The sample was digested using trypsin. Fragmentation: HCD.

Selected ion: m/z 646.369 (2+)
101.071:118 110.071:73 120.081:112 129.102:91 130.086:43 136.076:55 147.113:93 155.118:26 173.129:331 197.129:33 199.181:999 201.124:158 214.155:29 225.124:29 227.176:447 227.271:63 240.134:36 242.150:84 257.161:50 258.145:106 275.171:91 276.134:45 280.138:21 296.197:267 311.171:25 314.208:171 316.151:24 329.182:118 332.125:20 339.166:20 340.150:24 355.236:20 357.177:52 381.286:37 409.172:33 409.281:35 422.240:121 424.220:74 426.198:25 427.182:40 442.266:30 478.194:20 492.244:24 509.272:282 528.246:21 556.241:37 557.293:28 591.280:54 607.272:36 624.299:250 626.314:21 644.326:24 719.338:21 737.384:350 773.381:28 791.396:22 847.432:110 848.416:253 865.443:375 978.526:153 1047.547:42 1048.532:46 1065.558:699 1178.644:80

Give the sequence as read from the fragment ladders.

The precursor m/z of 646.369 at charge 2+ translates to a neutral mass of 1290.723 Da.

y series, C-terminal end first, starting from the mass of water plus a proton (19.018):
y1 147.113: +128.095 = K
y2 275.171: +128.058 = Q
y3 422.240: +147.069 = F
y4 509.272: +87.032 = S
y5 624.299: +115.027 = D
y6 737.384: +113.085 = L/I
y7 865.443: +128.059 = Q
y8 978.526: +113.083 = L/I
y9 1065.558: +87.032 = S
y10 1178.644: +113.086 = L/I
Last y ion to MH+: 113.09 = L/I

The b-ion series, read from the N-terminus, with a start of 1.007 (one proton):
b2 227.176: +226.169 = maybe L/I + L/I
b3 314.208: +87.032 = S

The match is LLSIQLDSFQK (calculated mass 1290.718 Da). Telling L from I takes more than these masses.

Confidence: near certain
Marked peaks:
a2: 199.181
y9: 1065.558
b2: 227.176
y7: 865.443
y6: 737.384
int(LS-CO): 173.129
y4: 509.272
b3-H2O: 296.197
y7-NH3: 848.416
y5: 624.299
b3: 314.208
int(LS): 201.124
y8: 978.526
y3: 422.240
int(SIQ): 329.182
immonium Q: 101.071
immonium F: 120.081
y7-H2O: 847.432
y2-NH3: 258.145
y1: 147.113
y1-H2O: 129.102
y2: 275.171
int(IQ): 242.150
y10: 1178.644
y7-H2O++: 424.220
int(QLD): 357.177
y2-H2O: 257.161
y9-NH3: 1048.532
int(FQ): 276.134
y1-NH3: 130.086
y9-H2O: 1047.547
y5-NH3: 607.272
b4-H2O: 409.281
int(LSIQ): 442.266
int(IQ-CO): 214.155
int(SIQ-H2O): 311.171
y4-NH3: 492.244
int(LDS): 316.151
int(IQL): 355.236
int(DSFQ): 478.194